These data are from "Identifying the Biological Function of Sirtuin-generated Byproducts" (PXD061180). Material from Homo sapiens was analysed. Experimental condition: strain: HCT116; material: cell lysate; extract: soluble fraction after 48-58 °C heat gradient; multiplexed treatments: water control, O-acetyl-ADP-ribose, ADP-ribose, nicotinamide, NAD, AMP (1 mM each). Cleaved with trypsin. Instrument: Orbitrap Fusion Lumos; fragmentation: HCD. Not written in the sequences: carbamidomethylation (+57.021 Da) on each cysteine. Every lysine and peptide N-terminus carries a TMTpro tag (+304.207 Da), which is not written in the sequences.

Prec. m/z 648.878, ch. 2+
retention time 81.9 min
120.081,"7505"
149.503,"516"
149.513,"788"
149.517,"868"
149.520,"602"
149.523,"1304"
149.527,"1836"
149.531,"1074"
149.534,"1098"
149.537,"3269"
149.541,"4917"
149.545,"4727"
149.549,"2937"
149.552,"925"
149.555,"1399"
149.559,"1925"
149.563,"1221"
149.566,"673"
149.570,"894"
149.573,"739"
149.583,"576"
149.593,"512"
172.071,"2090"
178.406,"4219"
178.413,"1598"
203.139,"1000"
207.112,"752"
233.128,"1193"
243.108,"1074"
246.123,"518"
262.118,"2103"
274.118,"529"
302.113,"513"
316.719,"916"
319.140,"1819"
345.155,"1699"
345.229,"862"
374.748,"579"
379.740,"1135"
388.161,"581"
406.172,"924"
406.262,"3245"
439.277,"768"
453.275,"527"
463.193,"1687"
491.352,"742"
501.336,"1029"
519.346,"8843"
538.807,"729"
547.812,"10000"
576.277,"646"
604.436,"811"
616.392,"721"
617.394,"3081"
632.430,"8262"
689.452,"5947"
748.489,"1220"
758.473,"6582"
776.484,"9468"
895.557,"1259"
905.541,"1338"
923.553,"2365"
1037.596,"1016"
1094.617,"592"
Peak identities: 120.081 is F immonium | 172.071 is int. NG | 203.139 is y2 | 243.108 is int. NGA | 262.118 is int. FN | 319.140 is int. FNG | 406.172 is int. GSFN | 406.262 is b1 | 491.352 is a2 | 501.336 is b2-H2O | 519.346 is b2 | 604.436 is a3 | 632.430 is b3 | 689.452 is b4 | 748.489 is a5 | 758.473 is b5-H2O | 776.484 is b5 | 895.557 is a6 | 905.541 is b6-H2O | 923.553 is b6 | 1037.596 is b7 | 1094.617 is b8
Matches:
1. TIIGSFNGAL	firm, 99%
Modifications: only the fixed ones; Calculated mass: 1295.7410 Da; Bonds covered: 8 of 9; Source protein: Acetyl-CoA acetyltransferase, cytosolic (ACAT2, Q9BWD1); Protein positions: 16-25; Taxon: Homo sapiens; Order not fixed by the main ion series: A9-L10